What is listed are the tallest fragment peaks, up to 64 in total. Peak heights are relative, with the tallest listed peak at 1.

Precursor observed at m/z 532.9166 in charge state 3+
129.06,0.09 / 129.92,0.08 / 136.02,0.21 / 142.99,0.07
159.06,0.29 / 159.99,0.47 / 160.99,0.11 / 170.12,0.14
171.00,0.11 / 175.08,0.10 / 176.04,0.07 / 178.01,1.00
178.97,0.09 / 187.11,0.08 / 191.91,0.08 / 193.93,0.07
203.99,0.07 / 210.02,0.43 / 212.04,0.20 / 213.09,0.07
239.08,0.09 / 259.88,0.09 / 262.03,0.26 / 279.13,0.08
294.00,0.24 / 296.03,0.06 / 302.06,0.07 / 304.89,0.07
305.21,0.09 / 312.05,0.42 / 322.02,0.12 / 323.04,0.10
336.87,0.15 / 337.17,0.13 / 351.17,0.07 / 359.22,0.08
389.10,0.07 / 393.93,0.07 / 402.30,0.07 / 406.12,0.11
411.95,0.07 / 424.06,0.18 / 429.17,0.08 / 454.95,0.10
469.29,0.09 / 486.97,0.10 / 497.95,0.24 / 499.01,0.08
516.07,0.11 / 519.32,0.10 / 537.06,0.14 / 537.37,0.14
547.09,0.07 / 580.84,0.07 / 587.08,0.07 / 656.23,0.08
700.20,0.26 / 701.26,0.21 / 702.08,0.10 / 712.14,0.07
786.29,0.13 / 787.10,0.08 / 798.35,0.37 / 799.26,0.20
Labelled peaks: 175.08 = y1, 312.05 = y2, 798.35 = y6, 129.06 = b2, 424.06 = b4, 537.06 = b5, 700.20 = b6, 406.12 = b4-H2O, 136.02 = immonium Y
Plausible peptides:
1) GAH[Carbamidomethyl]TLYVPNC[Carbamidomethyl]DHR [75%]
2) [Carbamidomethyl]-GAHTLYVPNC[Carbamidomethyl]DHR [15%]
The peaks do not settle the modification site.

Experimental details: Cleavage enzyme: trypsin. Fragmentation by HCD. Expect fragment mass errors of up to 0.5 m/z.